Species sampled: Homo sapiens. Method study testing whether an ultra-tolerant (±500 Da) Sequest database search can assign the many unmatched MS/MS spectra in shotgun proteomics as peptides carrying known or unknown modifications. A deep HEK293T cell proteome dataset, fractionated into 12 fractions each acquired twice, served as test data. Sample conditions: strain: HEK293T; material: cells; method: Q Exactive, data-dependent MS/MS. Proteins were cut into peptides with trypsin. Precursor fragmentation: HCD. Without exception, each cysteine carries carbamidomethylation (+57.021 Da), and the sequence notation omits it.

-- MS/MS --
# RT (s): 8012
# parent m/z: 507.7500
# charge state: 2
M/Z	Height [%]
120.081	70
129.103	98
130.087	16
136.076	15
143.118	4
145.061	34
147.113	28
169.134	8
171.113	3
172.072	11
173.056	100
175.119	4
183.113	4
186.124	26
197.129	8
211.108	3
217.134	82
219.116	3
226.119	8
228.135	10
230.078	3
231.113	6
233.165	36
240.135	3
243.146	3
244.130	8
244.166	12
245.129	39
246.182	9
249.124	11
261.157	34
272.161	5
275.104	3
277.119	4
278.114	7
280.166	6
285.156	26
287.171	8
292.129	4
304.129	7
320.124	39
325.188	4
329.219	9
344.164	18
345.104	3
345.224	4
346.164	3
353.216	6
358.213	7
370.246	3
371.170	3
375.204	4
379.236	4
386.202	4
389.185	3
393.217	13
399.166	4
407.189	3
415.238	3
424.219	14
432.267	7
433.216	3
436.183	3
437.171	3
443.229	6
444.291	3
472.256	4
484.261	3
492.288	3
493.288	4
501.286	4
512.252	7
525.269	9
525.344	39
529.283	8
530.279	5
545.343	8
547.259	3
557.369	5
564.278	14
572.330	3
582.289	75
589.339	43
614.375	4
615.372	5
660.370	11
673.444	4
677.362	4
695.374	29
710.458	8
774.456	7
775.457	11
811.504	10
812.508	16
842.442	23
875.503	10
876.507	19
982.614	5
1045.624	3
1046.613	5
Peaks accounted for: 147.113 = y(1), 261.157 = y(2), 424.219 = y(3), 525.269 = y(4), 582.289 = y(5), 695.374 = y(6), 842.442 = y(7), 173.056 = b(1), 320.124 = b(2), 129.103 = y(1)-H2O, 130.087 = y(1)-NH3, 243.146 = y(2)-H2O, 244.130 = y(2)-NH3, 407.189 = y(3)-NH3, 564.278 = y(5)-H2O, 677.362 = y(6)-H2O, 145.061 = a(1), 292.129 = a(2), 272.161 = int LGT, 436.183 = int GTYN, 120.081 = immonium F, 136.076 = immonium Y
Candidates:
- [Carbamyl]-EFLGTYNK	secure
Mods: carbamylation on the N-terminus; Molecular formula: C46H67N11O15; Calculated monoisotopic mass: 1013.4818 Da; Precursor mass error: +3.6 ppm; Matched intensity: 47%; Protein: Mitochondrial import inner membrane translocase subunit Tim9 (TIMM9, Q9Y5J7); Order not fixed by the main ion series: none
Another precursor seems to contribute: PFLNGLTGKPVM[Oxidation]VK, 3+, precursor 506.29. Ions: 245.129 = b(2), 246.182 = y(2), 358.213 = b(3), 393.217 = y(3), 472.256 = b(4), 492.288 = y(4), 589.339 = y(5), 774.456 = y(7), 875.503 = y(8)